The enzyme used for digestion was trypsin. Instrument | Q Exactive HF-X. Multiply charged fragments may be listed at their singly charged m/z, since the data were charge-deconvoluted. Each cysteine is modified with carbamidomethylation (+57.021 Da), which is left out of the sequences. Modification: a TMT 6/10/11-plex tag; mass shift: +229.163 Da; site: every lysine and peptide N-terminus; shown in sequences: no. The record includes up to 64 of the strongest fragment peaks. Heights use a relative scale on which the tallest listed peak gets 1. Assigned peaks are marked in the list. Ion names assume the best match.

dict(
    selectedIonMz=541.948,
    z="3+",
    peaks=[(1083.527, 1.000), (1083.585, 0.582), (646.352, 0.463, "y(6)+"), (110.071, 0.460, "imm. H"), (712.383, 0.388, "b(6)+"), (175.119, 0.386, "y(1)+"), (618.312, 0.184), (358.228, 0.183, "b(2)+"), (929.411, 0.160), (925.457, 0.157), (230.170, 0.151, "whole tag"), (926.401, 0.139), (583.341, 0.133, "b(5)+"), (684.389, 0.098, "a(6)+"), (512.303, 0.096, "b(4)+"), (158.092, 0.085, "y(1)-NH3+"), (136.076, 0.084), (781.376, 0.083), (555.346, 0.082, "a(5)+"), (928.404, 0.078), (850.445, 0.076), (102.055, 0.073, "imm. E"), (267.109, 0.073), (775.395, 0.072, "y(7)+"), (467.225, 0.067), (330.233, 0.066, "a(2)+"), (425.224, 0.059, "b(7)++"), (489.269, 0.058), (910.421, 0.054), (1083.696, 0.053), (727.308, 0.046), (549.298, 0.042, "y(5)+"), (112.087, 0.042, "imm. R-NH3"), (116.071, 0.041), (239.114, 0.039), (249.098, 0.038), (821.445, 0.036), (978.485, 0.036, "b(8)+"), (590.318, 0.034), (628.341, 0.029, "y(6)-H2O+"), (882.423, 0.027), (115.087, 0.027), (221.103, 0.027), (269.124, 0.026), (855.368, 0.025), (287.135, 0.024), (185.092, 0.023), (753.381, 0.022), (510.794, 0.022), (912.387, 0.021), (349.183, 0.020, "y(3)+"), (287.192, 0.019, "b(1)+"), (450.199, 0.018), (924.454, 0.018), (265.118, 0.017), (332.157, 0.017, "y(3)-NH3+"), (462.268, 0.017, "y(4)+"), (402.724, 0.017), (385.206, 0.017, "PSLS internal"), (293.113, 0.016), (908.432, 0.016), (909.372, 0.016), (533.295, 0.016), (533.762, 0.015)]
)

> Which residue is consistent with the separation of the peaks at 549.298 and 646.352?
Gap: 97.054 | Match: proline (P) | Residue mass: 97.053

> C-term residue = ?
Arginine [R].

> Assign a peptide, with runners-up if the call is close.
{"GAPGAEHEPSLSSR": "99%"}

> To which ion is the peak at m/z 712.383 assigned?
The peak at m/z 712.383 belongs to b(6)+, i.e. the first 6 residues (GAPGAE), charge 1+.